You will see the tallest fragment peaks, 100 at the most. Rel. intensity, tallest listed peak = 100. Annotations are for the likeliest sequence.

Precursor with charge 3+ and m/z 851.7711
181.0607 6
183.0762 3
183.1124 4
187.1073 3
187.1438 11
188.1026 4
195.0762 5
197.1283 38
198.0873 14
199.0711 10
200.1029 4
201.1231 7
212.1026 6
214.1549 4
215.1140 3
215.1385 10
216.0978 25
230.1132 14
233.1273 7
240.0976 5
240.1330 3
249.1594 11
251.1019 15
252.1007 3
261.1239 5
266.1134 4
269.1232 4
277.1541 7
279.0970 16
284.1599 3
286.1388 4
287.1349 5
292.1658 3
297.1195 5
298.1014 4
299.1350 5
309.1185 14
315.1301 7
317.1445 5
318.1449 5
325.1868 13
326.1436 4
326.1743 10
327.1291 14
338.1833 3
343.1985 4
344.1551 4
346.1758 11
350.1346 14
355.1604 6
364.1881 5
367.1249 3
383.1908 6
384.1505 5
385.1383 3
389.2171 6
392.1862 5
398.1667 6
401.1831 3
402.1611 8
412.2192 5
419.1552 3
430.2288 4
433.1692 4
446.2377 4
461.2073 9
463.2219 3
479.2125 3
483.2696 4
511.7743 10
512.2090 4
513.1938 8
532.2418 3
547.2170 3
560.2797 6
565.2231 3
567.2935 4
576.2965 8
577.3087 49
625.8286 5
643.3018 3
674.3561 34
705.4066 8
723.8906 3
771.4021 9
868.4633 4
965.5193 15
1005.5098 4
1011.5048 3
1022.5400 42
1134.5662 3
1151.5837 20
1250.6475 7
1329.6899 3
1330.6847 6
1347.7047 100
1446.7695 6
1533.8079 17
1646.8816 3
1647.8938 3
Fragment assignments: y2 338.1833; y5 577.3087; y6 705.4066; y7 868.4633; y8 965.5193; y8(2+) 483.2696; y9 1022.5400; y9(2+) 511.7743; y10 1151.5837; y10(2+) 576.2965; y11 1250.6475; y11(2+) 625.8286; y12 1347.7047; y12(2+) 674.3561; y13 1446.7695; y13(2+) 723.8906; y14 1533.8079; y15 1646.8816; b2 215.1385; b3 343.1985; b4 430.2288; y5-NH3 560.2797; y9-NH3 1005.5098; y10-NH3 1134.5662; y10-H2O(2+) 567.2935; y12-H2O 1329.6899; y12-NH3 1330.6847; b2-H2O 197.1283; b3-H2O 325.1868; b3-NH3 326.1743; b4-H2O 412.2192; a2 187.1438; internal-IS-H2O 183.1124; internal-SV 187.1073; internal-QS-CO 188.1026; internal-QS-H2O 198.0873; internal-QA 200.1029; internal-IS 201.1231; internal-TQ-H2O 212.1026; internal-QS 216.0978; internal-TQ 230.1132; internal-PY-CO 233.1273; internal-PAA 240.1330; internal-YI-CO 249.1594; internal-DY-CO 251.1019; internal-PY 261.1239; internal-SQA-H2O 269.1232; internal-YI 277.1541; internal-DY 279.0970; internal-SVP 284.1599; internal-VEG 286.1388; internal-SQA 287.1349; internal-YK 292.1658; internal-TQS-H2O 299.1350; internal-QAD 315.1301; internal-TQS 317.1445; internal-GPY 318.1449; internal-QSQ-H2O 326.1436; internal-QSQ 344.1551; internal-YIS-H2O 346.1758; internal-ADY 350.1346; internal-YIS 364.1881; internal-PVEG 383.1908; internal-PYK 389.2171; internal-SQAD 402.1611; internal-GPYK 446.2377; internal-ADYI 463.2219; internal-DYIS 479.2125; y15 13C 1647.8938
Matches:
1. LTQSQADYISVPVEGPYKPAAYR, probability 0.99
Elemental formula: C116H177N29O36
Theoretical neutral mass: 2552.2911 Da
Precursor error: +0.1 ppm
Matched intensity: 82%
Bonds covered: 15 of 22
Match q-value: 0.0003
Observed mass: 2552.291 Da

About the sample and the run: Digestion: trypsin. Fragmentation used: HCD.